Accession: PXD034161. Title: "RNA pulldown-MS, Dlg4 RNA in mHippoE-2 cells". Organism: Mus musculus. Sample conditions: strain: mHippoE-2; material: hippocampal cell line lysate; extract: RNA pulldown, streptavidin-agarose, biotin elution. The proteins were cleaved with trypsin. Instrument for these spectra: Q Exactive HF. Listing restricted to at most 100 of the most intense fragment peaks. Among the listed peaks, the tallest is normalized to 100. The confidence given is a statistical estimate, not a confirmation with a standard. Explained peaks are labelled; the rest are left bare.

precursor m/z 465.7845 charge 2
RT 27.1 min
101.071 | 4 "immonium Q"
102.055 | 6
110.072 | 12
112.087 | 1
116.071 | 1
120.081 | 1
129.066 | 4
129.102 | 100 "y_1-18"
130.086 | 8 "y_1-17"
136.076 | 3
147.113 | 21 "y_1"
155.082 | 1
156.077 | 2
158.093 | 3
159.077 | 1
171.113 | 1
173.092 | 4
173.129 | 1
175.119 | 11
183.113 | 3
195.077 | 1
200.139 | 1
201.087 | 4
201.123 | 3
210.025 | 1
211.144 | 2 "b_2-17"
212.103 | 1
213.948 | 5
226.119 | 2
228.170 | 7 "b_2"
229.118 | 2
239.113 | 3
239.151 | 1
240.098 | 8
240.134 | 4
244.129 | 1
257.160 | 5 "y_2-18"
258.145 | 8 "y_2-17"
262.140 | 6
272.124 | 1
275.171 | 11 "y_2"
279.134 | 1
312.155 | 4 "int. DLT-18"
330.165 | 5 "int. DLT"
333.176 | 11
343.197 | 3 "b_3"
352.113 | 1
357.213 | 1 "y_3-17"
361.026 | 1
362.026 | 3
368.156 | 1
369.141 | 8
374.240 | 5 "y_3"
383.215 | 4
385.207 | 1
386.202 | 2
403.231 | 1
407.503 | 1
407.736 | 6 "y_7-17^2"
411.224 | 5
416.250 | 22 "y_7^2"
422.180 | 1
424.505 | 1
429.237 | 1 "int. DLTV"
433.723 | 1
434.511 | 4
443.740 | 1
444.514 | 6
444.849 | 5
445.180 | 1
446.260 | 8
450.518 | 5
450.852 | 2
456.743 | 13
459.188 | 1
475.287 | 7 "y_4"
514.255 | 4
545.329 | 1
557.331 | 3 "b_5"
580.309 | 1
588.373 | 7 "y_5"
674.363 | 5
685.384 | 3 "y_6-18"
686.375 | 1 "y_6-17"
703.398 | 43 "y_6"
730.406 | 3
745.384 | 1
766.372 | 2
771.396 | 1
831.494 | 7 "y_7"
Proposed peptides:
- VKDLTVQK [confident, 99%]
Calculated mass: 929.5546 Da
Explained intensity: 57%
Protein match: Aspartate--tRNA ligase, cytoplasmic (Dars1, Q922B2)
Protein's organism: Mus musculus
Observed mass: 929.554 Da